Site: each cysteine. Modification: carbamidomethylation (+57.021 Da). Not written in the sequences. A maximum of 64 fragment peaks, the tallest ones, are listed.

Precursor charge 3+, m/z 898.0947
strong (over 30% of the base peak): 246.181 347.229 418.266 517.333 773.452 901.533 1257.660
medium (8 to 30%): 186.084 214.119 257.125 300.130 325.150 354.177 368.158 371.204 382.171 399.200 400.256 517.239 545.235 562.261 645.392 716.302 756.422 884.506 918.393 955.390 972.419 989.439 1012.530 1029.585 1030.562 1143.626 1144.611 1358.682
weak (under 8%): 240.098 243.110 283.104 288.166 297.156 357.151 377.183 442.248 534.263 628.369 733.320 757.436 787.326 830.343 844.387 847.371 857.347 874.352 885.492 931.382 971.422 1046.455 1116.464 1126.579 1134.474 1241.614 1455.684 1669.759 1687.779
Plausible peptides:
1) GQGGVYGNNAAGSSNTNNQQQQVATVK	0.99
Modifications: none | Molecular formula: C108H174N38O43 | Theoretical neutral mass: 2691.2597 Da | Bond coverage: 20 of 26 | Organism: Sordaria macrospora | Precursor neutral mass: 2691.262 Da
Marked peaks:
- b2, 186.084
- int. GGV, 214.119
- b3, 243.110
- y2, 246.181
- int. QQ, 257.125
- b4-NH3, 283.104
- b4, 300.130
- y3, 347.229
- int. NNQ, 357.151
- a5, 371.204
- int. GGVY, 377.183
- b5-NH3, 382.171
- b5, 399.200
- y4-H2O, 400.256
- y4, 418.266
- y8-H2O²⁺, 442.248
- y5, 517.333
- a6, 534.263
- b6-NH3, 545.235
- b6, 562.261
- y6-NH3, 628.369
- y6, 645.392
- b8-NH3, 716.302
- b8, 733.320
- y7-NH3, 756.422
- y7, 773.452
- b9-NH3, 830.343
- b9, 847.371
- b10, 918.393
- b11-H2O, 971.422
- b11-NH3, 972.419
- b11, 989.439
- y9-NH3, 1012.530
- y9, 1029.585
- b12, 1046.455
- b13-NH3, 1116.464
- y10-NH3, 1126.579
- y10, 1143.626
- y11, 1257.660
- y12, 1358.682

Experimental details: This one is from Sordaria macrospora. Sample conditions: strain: R19027 (wild type); genotype: wild type; genome: PRJNA391581; material: mycelium; time: 7 days; medium: BMM liquid medium; method: trypsin digestion, pH 8. The protease used was trypsin.